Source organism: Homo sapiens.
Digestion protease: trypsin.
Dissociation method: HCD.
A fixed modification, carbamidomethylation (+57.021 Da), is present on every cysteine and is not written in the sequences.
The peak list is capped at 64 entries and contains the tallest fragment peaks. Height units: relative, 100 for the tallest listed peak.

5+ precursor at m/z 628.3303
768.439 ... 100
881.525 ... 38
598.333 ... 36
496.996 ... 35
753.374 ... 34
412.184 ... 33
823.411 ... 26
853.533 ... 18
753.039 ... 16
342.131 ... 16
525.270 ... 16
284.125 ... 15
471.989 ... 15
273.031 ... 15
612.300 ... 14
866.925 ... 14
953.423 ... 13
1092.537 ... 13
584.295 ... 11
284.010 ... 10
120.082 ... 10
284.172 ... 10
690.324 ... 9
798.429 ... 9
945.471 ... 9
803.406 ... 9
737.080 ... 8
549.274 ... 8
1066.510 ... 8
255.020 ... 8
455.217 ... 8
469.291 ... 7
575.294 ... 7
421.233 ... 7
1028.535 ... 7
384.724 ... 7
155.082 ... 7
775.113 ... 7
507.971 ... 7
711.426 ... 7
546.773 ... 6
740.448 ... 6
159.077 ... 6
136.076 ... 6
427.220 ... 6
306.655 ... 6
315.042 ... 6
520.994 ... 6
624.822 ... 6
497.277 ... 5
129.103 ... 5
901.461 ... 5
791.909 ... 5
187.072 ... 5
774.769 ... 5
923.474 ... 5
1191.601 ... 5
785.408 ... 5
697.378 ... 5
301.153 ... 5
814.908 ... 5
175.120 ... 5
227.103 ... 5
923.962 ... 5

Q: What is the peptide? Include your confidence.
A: RLQAELGIPGEQISPEDIVFM[+15.9949]TIYHHK
How sure: 99%

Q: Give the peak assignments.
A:
m/z 120.082: imm. F
m/z 129.103: y1-H2O
m/z 136.076: imm. Y
m/z 155.082: PG internal
m/z 159.077: GE-CO internal
m/z 187.072: GE internal
m/z 227.103: PE internal
m/z 284.125: PGE internal
m/z 284.172: y2
m/z 342.131: PED internal
m/z 384.724: b7++
m/z 412.184: PGEQ internal
m/z 421.233: y3
m/z 427.220: ISPE internal
m/z 455.217: PEDI internal
m/z 469.291: b4
m/z 525.270: PGEQI internal
m/z 546.773: y8++
m/z 549.274: y13+++
m/z 584.295: y4
m/z 598.333: b5
m/z 612.300: PGEQIS internal
m/z 697.378: y5
m/z 711.426: b6
m/z 740.448: a7
m/z 753.039: y19+++
m/z 753.374: y19+++ isotope
m/z 768.439: b7
m/z 798.429: y6
m/z 814.908: y13-NH3++
m/z 823.411: y13++
m/z 853.533: a8
m/z 866.925: y14++
m/z 881.525: b8
m/z 923.474: y15++
m/z 945.471: y7
m/z 1028.535: y8-CH4SO
m/z 1092.537: y8
m/z 1191.601: y9

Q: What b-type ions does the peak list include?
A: b4, b5, b6, b7 and b8.

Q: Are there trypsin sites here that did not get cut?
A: 1: after R1.

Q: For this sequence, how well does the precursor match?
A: Expected m/z 628.3276; deviation +4.3 ppm.